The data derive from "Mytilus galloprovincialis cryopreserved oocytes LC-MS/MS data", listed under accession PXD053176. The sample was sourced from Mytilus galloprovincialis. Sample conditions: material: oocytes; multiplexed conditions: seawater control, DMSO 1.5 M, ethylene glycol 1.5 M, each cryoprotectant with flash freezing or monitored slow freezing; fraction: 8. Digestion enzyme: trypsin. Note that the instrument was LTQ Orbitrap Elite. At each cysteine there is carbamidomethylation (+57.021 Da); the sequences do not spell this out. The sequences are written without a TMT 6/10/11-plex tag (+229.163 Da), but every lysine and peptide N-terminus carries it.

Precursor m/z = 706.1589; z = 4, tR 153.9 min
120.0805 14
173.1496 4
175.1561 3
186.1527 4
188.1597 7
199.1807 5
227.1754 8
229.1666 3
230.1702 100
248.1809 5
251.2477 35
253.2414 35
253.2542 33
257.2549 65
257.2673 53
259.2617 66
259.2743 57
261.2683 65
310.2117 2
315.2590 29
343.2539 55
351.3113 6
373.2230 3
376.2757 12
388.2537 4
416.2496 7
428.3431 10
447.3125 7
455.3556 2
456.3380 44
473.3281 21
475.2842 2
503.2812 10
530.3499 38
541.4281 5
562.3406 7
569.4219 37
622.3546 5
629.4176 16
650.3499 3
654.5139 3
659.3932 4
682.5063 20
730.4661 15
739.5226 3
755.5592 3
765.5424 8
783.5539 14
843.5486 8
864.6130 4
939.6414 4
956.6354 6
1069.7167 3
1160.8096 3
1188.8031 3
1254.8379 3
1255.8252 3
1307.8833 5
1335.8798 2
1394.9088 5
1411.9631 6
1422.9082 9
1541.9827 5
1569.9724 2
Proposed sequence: KKPFFSFFLMDSPDAK [90%]
Modified residues: only the fixed ones; Monoisotopic mass: 2820.6060 Da; Protein: Nucleoporin NDC1 (MGAL_10B067623, A0A8B6CP56); Residues: 426-441; Protein's organism: Mytilus galloprovincialis; Observed mass: 2820.606 Da; Residues whose order the peaks leave open: K1-F4, F8-S12
Peak assignments:
230.1702,whole tag
120.0805,Imm-F
376.2757,y1
1422.9082,b6
447.3125,y2
562.3406,y3
1307.8833,a5
1394.9088,a6
1541.9827,a7
659.3932,y4
1160.8096,a4
1188.8031,b4
1335.8798,b5
1569.9724,b7
Another precursor seems to contribute: LILLTVGPK, 2+, precursor 706.49. Ions: b2 456.3380, y2 473.3281, y3 530.3499, b3 569.4219, y4 629.4176, b4 682.5063, y5 730.4661, b5 783.5539, y6 843.5486, b7 939.6414, y7 956.6354, y8 1069.7167